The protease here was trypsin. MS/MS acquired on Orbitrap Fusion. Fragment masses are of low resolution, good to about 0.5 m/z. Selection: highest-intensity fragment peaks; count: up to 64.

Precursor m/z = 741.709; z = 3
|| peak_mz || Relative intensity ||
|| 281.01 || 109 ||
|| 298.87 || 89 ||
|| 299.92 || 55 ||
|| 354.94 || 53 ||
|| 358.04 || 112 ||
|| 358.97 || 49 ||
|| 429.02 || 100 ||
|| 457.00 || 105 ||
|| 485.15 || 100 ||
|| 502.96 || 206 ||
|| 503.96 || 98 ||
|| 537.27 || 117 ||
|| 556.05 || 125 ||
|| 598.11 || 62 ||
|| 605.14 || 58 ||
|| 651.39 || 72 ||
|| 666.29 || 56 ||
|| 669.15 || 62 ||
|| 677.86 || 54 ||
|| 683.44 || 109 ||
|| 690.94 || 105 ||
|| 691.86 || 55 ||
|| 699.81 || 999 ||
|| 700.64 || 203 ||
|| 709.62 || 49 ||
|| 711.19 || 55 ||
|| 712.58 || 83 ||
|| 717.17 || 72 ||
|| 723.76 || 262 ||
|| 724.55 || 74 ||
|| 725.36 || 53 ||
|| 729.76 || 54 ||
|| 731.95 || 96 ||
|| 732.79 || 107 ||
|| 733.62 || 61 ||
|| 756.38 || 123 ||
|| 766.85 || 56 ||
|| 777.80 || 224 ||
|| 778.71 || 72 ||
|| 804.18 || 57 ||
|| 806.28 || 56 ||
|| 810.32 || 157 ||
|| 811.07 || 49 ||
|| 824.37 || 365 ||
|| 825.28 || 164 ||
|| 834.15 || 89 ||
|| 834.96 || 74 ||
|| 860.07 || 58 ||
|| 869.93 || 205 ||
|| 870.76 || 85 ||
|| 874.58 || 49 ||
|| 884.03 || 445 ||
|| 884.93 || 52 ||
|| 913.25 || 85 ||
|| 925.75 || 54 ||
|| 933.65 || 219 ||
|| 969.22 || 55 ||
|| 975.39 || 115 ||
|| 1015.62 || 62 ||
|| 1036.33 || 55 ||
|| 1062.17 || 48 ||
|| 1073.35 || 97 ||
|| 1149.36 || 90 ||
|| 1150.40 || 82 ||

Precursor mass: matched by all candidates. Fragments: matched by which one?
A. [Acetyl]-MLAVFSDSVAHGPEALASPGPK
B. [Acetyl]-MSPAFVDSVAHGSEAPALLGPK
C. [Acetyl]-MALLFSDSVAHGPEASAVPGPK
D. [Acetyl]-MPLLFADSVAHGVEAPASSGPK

A, that is, [Acetyl]-MLAVFSDSVAHGPEALASPGPK.

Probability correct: 99%
Assigned peaks: y(5) 485.15, y(6) 556.05, y(7) 669.15, y(16)++ 766.85, y(17)++ 810.32, y(18)++ 884.03, y(19)++ 933.65, b(3) 358.04, b(4) 457.00, b(7) 806.28, b(15)++ 777.80, b(16)++ 834.15, b(17)++ 869.93, b(18)++ 913.25, a(4) 429.02